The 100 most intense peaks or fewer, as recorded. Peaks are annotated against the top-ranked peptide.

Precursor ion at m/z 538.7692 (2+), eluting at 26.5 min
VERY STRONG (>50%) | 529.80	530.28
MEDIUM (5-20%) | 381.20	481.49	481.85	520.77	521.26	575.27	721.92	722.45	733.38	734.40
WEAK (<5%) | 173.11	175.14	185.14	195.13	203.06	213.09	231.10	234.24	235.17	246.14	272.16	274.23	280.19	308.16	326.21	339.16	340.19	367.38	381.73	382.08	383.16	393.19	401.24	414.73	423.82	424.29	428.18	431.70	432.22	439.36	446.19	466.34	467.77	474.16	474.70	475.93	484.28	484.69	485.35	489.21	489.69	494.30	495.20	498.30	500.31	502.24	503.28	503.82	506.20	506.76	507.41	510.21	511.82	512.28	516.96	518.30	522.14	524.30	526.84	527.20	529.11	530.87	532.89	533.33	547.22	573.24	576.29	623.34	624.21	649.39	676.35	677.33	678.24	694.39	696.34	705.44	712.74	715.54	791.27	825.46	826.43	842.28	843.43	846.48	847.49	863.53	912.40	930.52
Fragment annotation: 234.24 (y(2) +SK) | 381.20 (y(3) +F) | 575.27 (y(5) +GH) | 676.35 (y(6) +T) | 733.38 (y(7) +G) | 846.48 (y(8) +L) | 423.82 (y(8) 2+) | 231.10 (b(2) +ET) | 213.09 (b(2)-H2O) | 326.21 (b(3)-H2O) | 825.46 (b(8)-H2O) | 529.80 (prec-H2O 2+) | 576.29 (y(5) M+1) | 677.33 (y(6) M+1) | 826.43 (b(8)-H2O M+1) | 847.49 (y(8) M+1)
What it could be:
* ETLGTGHFSK (99%)
Mods: none
Formula: C47H73N13O16
Theoretical neutral mass: 1075.5298 Da
Error: -5.5 ppm
Explained intensity: 41%
Source protein: Protein kinase domain-containing protein (AB1Y20_011543, A0AB34IJG1)
Species: Prymnesium parvum
Precursor neutral mass: 1075.524 Da
Order not shown by the fragments: E1-T2, G6-H7, S9-K10

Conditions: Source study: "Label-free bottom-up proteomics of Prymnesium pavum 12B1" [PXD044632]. The sample derives from Prymnesium parvum. For digestion, trypsin was used. Tandem mass spectra were obtained on Orbitrap Fusion by means of CID fragmentation. Fragment masses are of low resolution, good to about 0.5 m/z.